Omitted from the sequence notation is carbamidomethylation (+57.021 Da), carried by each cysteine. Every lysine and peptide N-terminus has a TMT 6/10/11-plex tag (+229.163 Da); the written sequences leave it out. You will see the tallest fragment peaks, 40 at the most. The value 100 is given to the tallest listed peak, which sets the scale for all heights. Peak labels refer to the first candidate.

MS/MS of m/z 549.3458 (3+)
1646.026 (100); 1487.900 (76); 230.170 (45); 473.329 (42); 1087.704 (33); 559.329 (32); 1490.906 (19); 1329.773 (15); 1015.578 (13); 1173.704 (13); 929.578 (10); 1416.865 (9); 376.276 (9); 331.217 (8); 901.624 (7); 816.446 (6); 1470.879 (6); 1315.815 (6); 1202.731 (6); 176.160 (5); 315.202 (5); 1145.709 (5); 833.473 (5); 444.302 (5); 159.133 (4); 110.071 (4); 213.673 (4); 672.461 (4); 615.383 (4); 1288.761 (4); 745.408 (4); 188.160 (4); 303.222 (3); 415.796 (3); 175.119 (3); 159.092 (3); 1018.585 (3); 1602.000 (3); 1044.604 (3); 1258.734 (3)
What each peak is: 376.276 y1 +K; 473.329 y2 +P; 415.796 y3^2+ +K; 901.624 y4 +A; 1087.704 y5 +W; 1202.731 y6 +D; 1315.815 y7 +L; 331.217 b1 +T; 444.302 b2 +L; 559.329 b3 +D; 745.408 b4 +W; 816.446 b5 +A; 1173.704 b6 +K; 303.222 a1; 1145.709 a6; 1646.026 precursor; 615.383 internal WAK; 159.092 immonium W; 230.170 whole tag
Match: TLDWAKPK, probability 0.99
Modifications: only the fixed ones | Monoisotopic mass: 1645.0172 Da | Mass error: -1.0 ppm | Matched intensity: 62% | From protein: Nucleolin (NCL, P19338) | Residues: 641-648 | Protein's organism: Homo sapiens | Neutral mass: 1645.016 Da | Peptide ends: one end was not made by the enzyme | Order not fixed by the main ion series: none

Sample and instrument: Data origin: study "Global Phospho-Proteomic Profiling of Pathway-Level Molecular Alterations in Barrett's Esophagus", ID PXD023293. The sample material stems from Homo sapiens. Sample details: material: esophageal biopsy; multiplexed: Barrett's esophagus, paired adjacent normal and non-Barrett's control biopsies. Digestion was done with trypsin. The mass spectrometer used for acquisition was Q Exactive HF-X. Charge deconvolution was applied to those fragments whose charge was readable.